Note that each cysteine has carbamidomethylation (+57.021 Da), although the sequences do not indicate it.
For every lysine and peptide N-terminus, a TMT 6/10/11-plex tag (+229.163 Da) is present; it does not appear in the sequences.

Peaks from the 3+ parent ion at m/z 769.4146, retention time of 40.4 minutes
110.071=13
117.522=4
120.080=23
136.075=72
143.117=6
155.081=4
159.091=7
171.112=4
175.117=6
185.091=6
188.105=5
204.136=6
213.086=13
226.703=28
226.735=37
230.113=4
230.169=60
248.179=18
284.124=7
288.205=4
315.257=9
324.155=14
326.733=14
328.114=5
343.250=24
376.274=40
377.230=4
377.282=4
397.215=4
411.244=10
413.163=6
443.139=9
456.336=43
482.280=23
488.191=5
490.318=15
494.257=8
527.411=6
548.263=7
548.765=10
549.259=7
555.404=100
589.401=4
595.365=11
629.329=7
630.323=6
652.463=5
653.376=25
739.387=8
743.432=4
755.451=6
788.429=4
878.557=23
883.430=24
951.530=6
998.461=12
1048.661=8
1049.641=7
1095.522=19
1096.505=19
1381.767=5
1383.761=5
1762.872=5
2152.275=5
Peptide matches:
1. IIVPPELGYPDN(deam)DYNK [0.95]
Chemical formula: C101[13C]8H166N20[15N]2O32
Precursor mass error: -1.2 ppm
Share of listed intensity explained: 64%
Cleavages seen: 12 of 15
Precursor neutral mass: 2305.222 Da
Fragment ions: Imm-Y = 136.08, LG-CO internal = 143.12, LG internal = 171.11, PD-CO internal = 185.09, PD internal = 213.09, intact tag = 230.17, a_1+ = 315.26, PPE internal = 324.16, PDN(deam) internal = 328.11, b_1+ = 343.25, y_1+ = 376.27, y_1+ M+1 = 377.28, PDN(deam)D internal = 443.14, b_2+ = 456.34, y_2+ = 490.32, PPELG internal = 494.26, a_3+ = 527.41, y_7++ = 548.26, y_7++ M+1 = 548.77, y_7++ M+2 = 549.26, b_3+ = 555.40, b_4+ = 652.46, y_3+ = 653.38, b_6+ = 878.56, y_5+ = 883.43, y_6+ = 998.46, b_8+ = 1048.66, y_7+ = 1095.52

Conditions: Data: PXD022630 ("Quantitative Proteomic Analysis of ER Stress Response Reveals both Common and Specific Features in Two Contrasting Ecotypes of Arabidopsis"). Biological source: Arabidopsis thaliana. Sample conditions: material: whole seedlings. Protease for the digest: trypsin. The instrument was Q Exactive, and the fragmentation method was HCD.